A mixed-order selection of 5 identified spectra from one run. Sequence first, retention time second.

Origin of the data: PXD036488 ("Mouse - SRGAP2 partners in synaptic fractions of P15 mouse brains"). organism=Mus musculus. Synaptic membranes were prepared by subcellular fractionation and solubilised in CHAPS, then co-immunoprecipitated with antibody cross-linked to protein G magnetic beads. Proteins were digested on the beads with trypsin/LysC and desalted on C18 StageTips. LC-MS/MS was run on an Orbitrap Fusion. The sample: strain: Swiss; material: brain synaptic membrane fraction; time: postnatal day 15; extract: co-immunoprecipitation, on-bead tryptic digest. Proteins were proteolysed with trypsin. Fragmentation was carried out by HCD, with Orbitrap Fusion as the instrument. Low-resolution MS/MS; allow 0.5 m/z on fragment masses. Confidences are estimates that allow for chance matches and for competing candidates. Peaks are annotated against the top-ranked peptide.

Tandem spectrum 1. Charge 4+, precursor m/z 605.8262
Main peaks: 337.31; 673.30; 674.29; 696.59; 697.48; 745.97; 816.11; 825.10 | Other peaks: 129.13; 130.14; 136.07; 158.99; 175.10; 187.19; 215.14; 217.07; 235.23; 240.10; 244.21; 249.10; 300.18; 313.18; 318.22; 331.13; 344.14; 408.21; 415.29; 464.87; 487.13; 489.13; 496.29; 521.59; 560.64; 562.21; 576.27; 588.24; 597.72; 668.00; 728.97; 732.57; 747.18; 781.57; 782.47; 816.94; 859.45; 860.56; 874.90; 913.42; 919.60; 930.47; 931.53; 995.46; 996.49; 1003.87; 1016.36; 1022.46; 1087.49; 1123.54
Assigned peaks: 175.10 [y1] | 489.13 [y3] | 576.27 [y4] | 673.30 [y5] | 337.31 [y5++] | 859.45 [y7] | 930.47 [y8] | 318.22 [b6++] | 496.29 [b9++] | 668.00 [b12++] | 696.59 [b13++] | 464.87 [b13+++] | 745.97 [b14++] | 781.57 [b15++] | 825.10 [b16++] | 874.90 [b17++] | 344.14 [y2-NH3] | 913.42 [y8-NH3] | 816.11 [b16-H2O++] | 129.13 [a1] | 158.99 [imm(W)] | 674.29 [y5 iso1] | 931.53 [y8 iso1]
Top hit: RGRPAPLQDETLGVASVPSQWR
Confidence: 0.99
Elution time: 46.9 minutes

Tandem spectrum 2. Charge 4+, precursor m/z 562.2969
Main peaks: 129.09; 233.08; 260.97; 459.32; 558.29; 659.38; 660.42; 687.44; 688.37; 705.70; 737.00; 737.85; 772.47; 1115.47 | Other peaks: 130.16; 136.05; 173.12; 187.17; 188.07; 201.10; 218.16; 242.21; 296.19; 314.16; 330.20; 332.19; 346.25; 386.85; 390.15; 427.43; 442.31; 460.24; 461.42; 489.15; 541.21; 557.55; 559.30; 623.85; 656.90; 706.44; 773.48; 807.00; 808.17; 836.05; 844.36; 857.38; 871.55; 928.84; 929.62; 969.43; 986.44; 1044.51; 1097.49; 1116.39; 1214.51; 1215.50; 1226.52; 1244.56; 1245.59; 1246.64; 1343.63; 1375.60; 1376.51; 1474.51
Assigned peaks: 218.16 [y2] | 346.25 [y3] | 459.32 [y4] | 659.38 [y6] | 330.20 [y6++] | 772.47 [y7] | 386.85 [y7++] | 871.55 [y8] | 1115.47 [y10] | 928.84 [y16++] | 705.70 [y18+++] | 260.97 [b2] | 390.15 [b3] | 1044.51 [b8] | 1246.64 [b10] | 623.85 [b10++] | 1375.60 [b11] | 688.37 [b11++] | 1474.51 [b12] | 737.85 [b12++] | 129.09 [y1-H2O] | 201.10 [y2-NH3] | 442.31 [y4-NH3] | 541.21 [y5-NH3] | 836.05 [b14-H2O++] | 233.08 [a2] | 558.29 [y5 or y10++] | 656.90 [y12-H2O++ or y17-H2O+++] | 460.24 [y4 iso1] | 660.42 [y6 iso1] | 773.48 [y7 iso1] | 1116.39 [y10 iso1] | 1376.51 [b11 iso1]
Top hit: MEEEIRQQSDEVLTVIKAK
Confidence: 0.99
Elution time: 47.8 minutes

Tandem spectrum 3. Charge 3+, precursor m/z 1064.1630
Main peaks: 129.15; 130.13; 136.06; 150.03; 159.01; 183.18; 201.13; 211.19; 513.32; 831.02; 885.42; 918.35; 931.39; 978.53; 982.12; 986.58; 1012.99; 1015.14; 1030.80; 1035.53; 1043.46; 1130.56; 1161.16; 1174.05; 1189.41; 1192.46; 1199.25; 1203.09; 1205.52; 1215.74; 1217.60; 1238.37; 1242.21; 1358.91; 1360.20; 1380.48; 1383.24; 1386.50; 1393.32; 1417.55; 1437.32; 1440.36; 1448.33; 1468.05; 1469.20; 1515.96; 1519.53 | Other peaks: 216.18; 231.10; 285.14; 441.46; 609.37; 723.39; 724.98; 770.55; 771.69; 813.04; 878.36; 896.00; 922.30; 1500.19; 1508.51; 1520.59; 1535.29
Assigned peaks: 513.32 [y4] | 770.55 [y6] | 885.42 [y7] | 986.58 [y8] | 1043.46 [y9] | 1130.56 [y10] | 1217.60 [y11] | 609.37 [y11++] | 1417.55 [y13] | 918.35 [b9] | 723.39 [b14++] | 831.02 [b16++] | 931.39 [b18++] | 1508.51 [b29++] | 285.14 [y2-H2O] | 878.36 [b17-H2O++] | 978.53 [b19-H2O++] | 216.18 [a3] | 1030.80 [b20++ or y19++]
Top hit: GDADTRTNSPDLDSQSLSLSSGTDQEPLQR
Confidence: 0.99
Elution time: 50.8 minutes

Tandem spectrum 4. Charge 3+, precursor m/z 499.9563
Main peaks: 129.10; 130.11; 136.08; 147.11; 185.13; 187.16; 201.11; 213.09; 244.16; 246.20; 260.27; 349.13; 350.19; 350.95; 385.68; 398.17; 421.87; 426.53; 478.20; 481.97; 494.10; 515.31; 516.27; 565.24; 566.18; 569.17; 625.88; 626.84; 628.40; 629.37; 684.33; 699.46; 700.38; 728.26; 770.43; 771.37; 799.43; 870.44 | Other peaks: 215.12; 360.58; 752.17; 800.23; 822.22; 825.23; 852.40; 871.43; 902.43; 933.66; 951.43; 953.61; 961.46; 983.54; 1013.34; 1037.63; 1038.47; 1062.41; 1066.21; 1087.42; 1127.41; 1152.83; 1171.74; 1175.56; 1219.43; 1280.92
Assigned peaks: 147.11 [y1] | 246.20 [y2] | 515.31 [y4] | 628.40 [y5] | 699.46 [y6] | 350.19 [y6++] | 770.43 [y7] | 385.68 [y7++] | 933.66 [y8] | 244.16 [b2] | 565.24 [b5] | 728.26 [b6] | 799.43 [b7] | 870.44 [b8] | 983.54 [b9] | 626.84 [b11++] | 129.10 [y1-H2O] | 852.40 [b8-H2O] | 494.10 [p-H2O+++] | 136.08 [imm(Y)] | 516.27 [y4 iso1] | 629.37 [y5 iso1] | 700.38 [y6 iso1] | 800.23 [b7 iso1] | 871.43 [b8 iso1]
Top hit: SRYGTYAALLRVK
Confidence: 0.99
Elution time: 30.5 minutes

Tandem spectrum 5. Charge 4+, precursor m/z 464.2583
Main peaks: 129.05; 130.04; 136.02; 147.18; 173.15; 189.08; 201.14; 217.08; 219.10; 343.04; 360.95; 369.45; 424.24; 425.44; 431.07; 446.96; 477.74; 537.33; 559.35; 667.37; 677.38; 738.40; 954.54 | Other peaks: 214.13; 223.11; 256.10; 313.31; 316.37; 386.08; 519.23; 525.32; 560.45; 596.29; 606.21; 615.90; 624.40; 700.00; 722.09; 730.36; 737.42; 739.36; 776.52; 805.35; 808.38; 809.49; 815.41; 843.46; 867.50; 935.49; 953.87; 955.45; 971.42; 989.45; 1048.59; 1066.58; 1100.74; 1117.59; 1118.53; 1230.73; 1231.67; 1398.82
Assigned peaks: 147.18 [y1] | 525.32 [y4] | 667.37 [y6] | 738.40 [y7] | 867.50 [y8] | 954.54 [y9] | 477.74 [y9++] | 1117.59 [y10] | 559.35 [y10++] | 1230.73 [y11] | 615.90 [y11++] | 1398.82 [y13] | 700.00 [y13++] | 201.14 [b2] | 624.40 [b7] | 737.42 [b8] | 129.05 [y1-H2O] | 606.21 [b7-H2O] | 173.15 [a2] | 596.29 [y5 or a7] | 136.02 [imm(Y)] | 739.36 [y7 iso1] | 955.45 [y9 iso1] | 1118.53 [y10 iso1] | 1231.67 [y11 iso1]
Top hit: LSPGTPALYSEAAAHLKK
Confidence: 0.99
Elution time: 37.1 minutes